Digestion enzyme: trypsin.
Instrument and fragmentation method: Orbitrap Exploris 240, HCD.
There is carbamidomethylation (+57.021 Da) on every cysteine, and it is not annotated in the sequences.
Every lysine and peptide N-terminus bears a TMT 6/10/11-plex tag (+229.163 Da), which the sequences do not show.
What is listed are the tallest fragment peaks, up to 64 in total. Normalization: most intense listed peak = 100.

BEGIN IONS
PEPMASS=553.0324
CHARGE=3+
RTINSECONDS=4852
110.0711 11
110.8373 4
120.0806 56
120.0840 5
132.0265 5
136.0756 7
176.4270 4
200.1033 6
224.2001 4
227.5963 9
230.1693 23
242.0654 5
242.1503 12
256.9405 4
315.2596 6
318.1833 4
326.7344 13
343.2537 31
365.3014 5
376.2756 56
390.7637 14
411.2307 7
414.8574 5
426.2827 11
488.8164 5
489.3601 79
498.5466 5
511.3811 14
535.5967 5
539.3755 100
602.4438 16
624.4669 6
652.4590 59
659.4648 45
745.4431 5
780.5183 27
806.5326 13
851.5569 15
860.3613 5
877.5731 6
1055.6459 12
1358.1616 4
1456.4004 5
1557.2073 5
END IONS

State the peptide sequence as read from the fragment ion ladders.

Given a precursor m/z of 553.0324 and a charge of 3+, the neutral mass equals 1656.075 Da.

The y ions, taken from the C-terminus, build up from water plus a proton (19.018):
y1 376.2756: +357.2578 = K(+229.16)
y2 489.3601: +113.0845 = L/I
y3 602.4438: +113.0837 = L/I
y4 659.4648: +57.0210 = G
y5 806.5326: +147.0678 = F
y6 877.5731: +71.0405 = A
The whole peptide (MH+) lies 779.51 above the last y ion, matching residues not identified by this step

The b series is read from the N-terminus and starts from a proton (1.007):
b1 343.2537: +342.2464 = L/I with the terminal +229.16
b3 539.3755: +196.1218 = a mass that would fit P + V
b4 652.4590: +113.0835 = L/I
b5 780.5183: +128.0593 = Q
b6 851.5569: +71.0386 = A
b8 1055.6459: +204.0890 = a mass that would fit F + G
From the final b ion to the full peptide (MH+, water subtracted): 583.43 = residues not identified by this step

The steps fix L<196.1218>LQAFGLLK, where a mass stands for residues that they leave open. Each L may be isoleucine.

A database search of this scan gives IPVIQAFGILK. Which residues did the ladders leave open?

PV weighs 196.121, for the gap of 196.1218.
Its calculated mass is 1656.074 Da, and the precursor gives 1656.075.

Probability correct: 0.99
Interpreted peaks: 120.08: immonium F | 200.10: int. QA | 230.17: cleaved tag | 242.15: int. IQ | 315.26: a1 | 318.18: int. FGI | 343.25: b1 | 376.28: y1 | 489.36: y2 | 511.38: a3 | 539.38: b3 | 602.44: y3 | 624.47: a4 | 652.46: b4 | 659.46: y4 | 780.52: b5 | 806.53: y5 | 851.56: b6 | 877.57: y6 | 1055.65: b8